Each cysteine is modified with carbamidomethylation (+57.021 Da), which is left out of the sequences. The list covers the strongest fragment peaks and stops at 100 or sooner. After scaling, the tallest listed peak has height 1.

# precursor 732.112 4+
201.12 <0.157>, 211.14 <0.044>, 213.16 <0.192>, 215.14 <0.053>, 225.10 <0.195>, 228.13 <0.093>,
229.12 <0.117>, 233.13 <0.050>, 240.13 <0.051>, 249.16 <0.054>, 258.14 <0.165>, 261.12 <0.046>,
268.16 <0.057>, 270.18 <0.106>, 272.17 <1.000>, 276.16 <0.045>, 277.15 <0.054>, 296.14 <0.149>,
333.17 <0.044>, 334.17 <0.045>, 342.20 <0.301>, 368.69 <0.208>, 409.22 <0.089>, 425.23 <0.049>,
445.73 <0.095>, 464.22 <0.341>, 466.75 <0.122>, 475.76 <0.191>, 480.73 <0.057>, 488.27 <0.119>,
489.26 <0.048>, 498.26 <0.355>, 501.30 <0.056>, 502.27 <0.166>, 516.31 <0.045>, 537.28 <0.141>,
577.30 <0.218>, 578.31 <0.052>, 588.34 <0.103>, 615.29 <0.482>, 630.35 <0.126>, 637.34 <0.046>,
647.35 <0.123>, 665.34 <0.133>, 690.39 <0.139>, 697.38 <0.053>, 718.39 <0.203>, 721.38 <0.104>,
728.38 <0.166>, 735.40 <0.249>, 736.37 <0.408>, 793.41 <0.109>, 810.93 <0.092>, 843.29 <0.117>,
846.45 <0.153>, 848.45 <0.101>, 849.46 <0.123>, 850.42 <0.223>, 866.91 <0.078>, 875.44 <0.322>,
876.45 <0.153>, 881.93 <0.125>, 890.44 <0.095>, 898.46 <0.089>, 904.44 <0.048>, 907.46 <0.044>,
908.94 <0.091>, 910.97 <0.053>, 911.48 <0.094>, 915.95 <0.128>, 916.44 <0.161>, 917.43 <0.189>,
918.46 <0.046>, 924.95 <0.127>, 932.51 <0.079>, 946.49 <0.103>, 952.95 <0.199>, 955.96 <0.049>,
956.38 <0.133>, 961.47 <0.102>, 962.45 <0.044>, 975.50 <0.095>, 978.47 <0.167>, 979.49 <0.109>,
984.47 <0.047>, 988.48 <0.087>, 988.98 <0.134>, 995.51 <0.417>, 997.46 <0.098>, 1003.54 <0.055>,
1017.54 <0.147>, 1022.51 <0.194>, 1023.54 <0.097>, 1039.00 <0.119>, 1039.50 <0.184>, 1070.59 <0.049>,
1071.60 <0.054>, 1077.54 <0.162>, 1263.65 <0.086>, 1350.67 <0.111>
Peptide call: SHALQQALTAAASMGHSSVVQCLLGMEK
ID confidence: 99%
Modified residues: only the fixed ones | Formula: C122H205N37O40S3 | Theoretical neutral mass: 2924.4307 Da | Cleavages seen: 21 of 27
Identified fragments:
ion	m/z
y2	276.16
y4	464.22
y5	577.30
y6	690.39
y7	850.42
y8	978.47
y9	1077.54
y11	1263.65
y12	1350.67
y16^2	881.93
y17^2	917.43
y18^2	952.95
y19^2	988.48
y20^2	1039.00
b2	225.10
b3	296.14
b4	409.22
b5	537.28
b6	665.34
b6^2	333.17
b7	736.37
b7^2	368.69
b8	849.46
b8^2	425.23
b9^2	475.76
b18^2	875.44
b19^2	924.95
y2-H2O	258.14
y8-NH3	961.47
y8-H2O^2	480.73
b9-H2O	932.51
b9-H2O^2	466.75
b10-H2O	1003.54
b10-H2O^2	502.27
b18-NH3^2	866.91
b19-H2O^2	915.95
b19-NH3^2	916.44
a6	637.34
internal-LT	215.14
internal-VQ	228.13
y19^2+i	988.98
y20^2+i	1039.50

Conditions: The sample originates from Homo sapiens. The sample: material: glioblastoma cell line cells. Spectra were acquired by HCD fragmentation.